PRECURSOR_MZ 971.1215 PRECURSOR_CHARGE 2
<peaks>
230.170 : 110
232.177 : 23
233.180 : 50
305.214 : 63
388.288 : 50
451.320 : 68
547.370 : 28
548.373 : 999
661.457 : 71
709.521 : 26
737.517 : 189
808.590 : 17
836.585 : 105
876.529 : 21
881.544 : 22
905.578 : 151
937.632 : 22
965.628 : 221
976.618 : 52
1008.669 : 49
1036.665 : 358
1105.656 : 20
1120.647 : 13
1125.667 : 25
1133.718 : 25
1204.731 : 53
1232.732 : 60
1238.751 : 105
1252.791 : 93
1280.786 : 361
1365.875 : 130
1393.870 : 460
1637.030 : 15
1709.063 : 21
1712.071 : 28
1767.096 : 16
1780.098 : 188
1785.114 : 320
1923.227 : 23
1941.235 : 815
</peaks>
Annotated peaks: intact tag at 305.214 | y1 at 451.320 | y2 at 548.373 | y3 at 661.457 | a1 at 709.521 | b1 at 737.517 | a2 at 808.590 | b2 at 836.585 | y5 at 905.578 | a3 at 937.632 | b3 at 965.628 | y6 at 976.618 | a4 at 1008.669 | b4 at 1036.665 | y7 at 1105.656 | b5 at 1133.718 | y8 at 1204.731 | a6 at 1252.791 | b6 at 1280.786 | a7 at 1365.875 | b7 at 1393.870 | prec at 1941.235
Sequence: (tmtpro)-K(tmtpro)VEAPFIPK(tmtpro) [0.99]
Calculated monoisotopic mass: 1940.2281 Da
Precursor mass error: +0.2 ppm
Bonds covered: 8 of 8
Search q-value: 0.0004
Precursor neutral mass: 1940.228 Da
Stretches of unproven order: none

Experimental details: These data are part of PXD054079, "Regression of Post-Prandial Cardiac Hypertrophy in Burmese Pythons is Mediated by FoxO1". The sample was sourced from Python bivittatus. Experimental condition: material: heart ventricle tissue; mixed: pooled feeding timepoints (TMT multiplex). Proteins were subjected to digestion with trypsin. Instrument used: Q Exactive HF-X. Fragment m/z values are singly charged equivalents where a charge could be assigned, and as recorded otherwise.